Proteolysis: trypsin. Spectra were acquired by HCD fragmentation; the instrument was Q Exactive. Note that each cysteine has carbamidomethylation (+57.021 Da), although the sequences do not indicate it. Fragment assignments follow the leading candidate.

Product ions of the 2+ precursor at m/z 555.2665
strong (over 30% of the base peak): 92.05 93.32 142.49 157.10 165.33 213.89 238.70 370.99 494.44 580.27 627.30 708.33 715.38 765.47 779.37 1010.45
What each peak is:
580.27 → y5
708.33 → y6
779.37 → y7
1010.45 → y10
157.10 → b2
Ranked matches:
- VGSSAQTNAM(ox)K 0.99
Mods: oxidation on M10 | Precursor error: +0.2 ppm | Order taken from the database: T7-K11